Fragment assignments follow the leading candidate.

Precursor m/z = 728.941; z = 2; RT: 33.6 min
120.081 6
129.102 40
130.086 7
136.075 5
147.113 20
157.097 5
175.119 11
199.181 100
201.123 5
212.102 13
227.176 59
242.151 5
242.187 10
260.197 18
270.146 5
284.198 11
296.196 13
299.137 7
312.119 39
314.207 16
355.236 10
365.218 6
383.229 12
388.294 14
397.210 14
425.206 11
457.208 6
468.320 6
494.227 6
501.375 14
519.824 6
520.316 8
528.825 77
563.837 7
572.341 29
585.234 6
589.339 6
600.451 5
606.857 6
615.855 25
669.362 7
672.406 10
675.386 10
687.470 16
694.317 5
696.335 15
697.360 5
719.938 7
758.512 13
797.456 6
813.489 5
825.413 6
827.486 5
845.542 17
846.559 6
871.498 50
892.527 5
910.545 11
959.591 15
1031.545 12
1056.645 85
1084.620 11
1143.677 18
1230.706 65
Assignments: 199.181 a2, 1056.645 y10, 528.825 y10++, 1230.706 y12, 227.176 b2, 129.102 y1-H2O, 572.341 y11++, 615.855 y12++, 147.113 y1, 1143.677 y11, 260.197 y2, 845.542 y8, 314.207 b3, 687.470 y6, 959.591 y9, 501.375 y4, 388.294 y3, 296.196 b3-H2O, 212.102 internal PN, 758.512 y7, 383.229 b4-H2O, 242.187 y2-H2O, 672.406 y13++, 520.316 y10-NH3++, 299.137 internal SPN, 130.086 y1-NH3, 719.938 precursor-H2O++, 519.824 y10-H2O++, 457.208 internal PNSAS, 606.857 y12-H2O++, 201.123 internal LS, 600.451 y5
Hits: {"LLSSPNSASVLKIK": 0.99}
Elemental formula: C65H117N17O20

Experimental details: The sample: run type: standard. The method of fragmentation was HCD. No biological sample was used; the peptides were synthesised.